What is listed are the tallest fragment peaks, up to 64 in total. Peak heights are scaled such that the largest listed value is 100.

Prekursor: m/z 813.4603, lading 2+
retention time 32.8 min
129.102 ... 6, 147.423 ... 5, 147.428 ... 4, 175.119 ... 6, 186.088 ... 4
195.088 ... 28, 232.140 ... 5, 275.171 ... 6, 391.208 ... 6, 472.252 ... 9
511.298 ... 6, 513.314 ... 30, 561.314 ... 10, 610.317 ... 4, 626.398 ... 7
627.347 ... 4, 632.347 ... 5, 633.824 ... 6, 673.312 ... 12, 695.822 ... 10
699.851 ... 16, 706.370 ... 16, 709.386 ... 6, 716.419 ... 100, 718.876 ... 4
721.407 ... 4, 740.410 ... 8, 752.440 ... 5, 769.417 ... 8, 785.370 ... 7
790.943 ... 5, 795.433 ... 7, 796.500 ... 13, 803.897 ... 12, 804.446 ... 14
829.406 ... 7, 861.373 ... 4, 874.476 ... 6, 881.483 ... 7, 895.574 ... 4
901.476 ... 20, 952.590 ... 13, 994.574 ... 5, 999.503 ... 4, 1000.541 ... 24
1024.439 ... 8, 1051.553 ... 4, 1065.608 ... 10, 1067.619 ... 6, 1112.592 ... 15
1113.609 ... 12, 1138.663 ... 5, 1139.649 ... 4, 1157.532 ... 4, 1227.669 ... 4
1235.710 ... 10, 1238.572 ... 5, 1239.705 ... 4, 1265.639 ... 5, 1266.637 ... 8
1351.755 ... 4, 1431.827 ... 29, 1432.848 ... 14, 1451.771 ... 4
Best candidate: GHPVGLALEAAVHVQK, probability 99%
Theoretical neutral mass: 1624.9049 Da
Bonds covered: 9 of 15
Measured neutral mass: 1624.906 Da
Order not fixed by the main ion series: G1-H2, P3-V4, G5-L6, A10-V12, H13-V14
Matched peaks: [(129.102, "y(1)-H2O+"), (195.088, "b(2)+"), (275.171, "y(2)+"), (391.208, "b(4)+"), (511.298, "y(4)+"), (561.314, "b(6)+"), (632.347, "b(7)+"), (716.419, "y(14)++"), (740.410, "b(15)++"), (752.440, "y(7)+"), (804.446, "prec-H2O++"), (874.476, "b(9)+"), (881.483, "y(8)+"), (994.574, "y(9)+"), (1065.608, "y(10)+"), (1235.710, "y(12)+"), (1351.755, "b(14)+"), (1431.827, "y(14)+")]

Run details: Sample conditions: run type: standard. Precursor fragmentation: HCD. The peptides are synthetic standards.